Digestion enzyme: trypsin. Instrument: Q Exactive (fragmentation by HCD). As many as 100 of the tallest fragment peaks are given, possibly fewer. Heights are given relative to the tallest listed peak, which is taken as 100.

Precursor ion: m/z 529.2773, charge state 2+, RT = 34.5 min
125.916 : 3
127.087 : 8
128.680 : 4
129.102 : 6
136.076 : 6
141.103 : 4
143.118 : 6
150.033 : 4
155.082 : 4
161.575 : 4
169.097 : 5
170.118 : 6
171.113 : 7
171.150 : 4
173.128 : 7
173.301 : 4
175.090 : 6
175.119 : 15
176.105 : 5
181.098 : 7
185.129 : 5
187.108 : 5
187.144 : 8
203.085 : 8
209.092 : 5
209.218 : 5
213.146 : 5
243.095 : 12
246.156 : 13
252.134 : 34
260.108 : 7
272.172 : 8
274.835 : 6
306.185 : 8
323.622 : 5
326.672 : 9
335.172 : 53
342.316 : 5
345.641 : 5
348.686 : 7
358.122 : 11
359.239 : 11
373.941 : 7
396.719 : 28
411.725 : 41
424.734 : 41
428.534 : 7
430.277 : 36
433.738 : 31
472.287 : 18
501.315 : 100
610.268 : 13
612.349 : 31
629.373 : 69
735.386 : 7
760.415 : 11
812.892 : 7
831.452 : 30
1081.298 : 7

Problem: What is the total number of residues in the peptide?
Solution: 10 amino acid residues.

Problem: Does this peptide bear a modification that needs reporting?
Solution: No modification to report.

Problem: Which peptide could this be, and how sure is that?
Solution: EPAMQAALAR 99%

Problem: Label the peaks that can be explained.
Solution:
- 175.119: y1+
- 209.092: b2-H2O+
- 246.156: y2+
- 359.239: y3+
- 430.277: y4+
- 501.315: y5+
- 610.268: b6-H2O+
- 612.349: y6-NH3+
- 629.373: y6+
- 760.415: y7+
- 831.452: y8+